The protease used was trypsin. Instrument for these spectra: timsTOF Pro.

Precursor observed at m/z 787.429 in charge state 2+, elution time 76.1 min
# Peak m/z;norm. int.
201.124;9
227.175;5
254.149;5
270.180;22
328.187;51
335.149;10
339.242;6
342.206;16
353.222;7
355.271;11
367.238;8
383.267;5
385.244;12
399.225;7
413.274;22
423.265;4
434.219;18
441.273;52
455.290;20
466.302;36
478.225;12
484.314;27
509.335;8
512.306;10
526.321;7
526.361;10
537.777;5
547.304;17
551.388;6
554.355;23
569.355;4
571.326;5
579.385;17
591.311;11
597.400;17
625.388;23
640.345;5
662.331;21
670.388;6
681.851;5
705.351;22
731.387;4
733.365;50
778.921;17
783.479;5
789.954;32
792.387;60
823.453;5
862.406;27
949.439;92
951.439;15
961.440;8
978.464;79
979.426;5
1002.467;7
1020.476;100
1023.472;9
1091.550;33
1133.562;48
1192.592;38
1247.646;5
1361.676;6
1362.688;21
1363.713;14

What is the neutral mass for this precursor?
1572.843 Da, calculated as (m/z − 1.00728) × 2.

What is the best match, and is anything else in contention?
1. LVDLLASEADIVC[Carbamidomethyl]R (confidence 0.90)

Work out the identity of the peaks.
335.149 y2; 434.219 y3; 547.304 y4; 662.331 y5; 733.365 y6; 862.406 y7; 949.439 y8; 1020.476 y9; 1133.562 y10; 1361.676 y12; 328.187 b3; 441.273 b4; 554.355 b5; 625.388 b6; 1002.467 y9-H2O; 423.265 b4-H2O; 823.453 b8-H2O; 413.274 a4; 526.361 a5; 227.175 internal LL; 385.244 internal LLAS; 399.225 internal ADIV
Probably co-isolated: IVGLTIWSNLSSER/2 at m/z 787.93, with 270.180 b3; 383.267 b4; 478.225 y4; 484.314 b5; 591.311 y5; 597.400 b6; 705.351 y6; 783.479 b7; 792.387 y7; 978.464 y8; 1091.550 y9; 1192.592 y10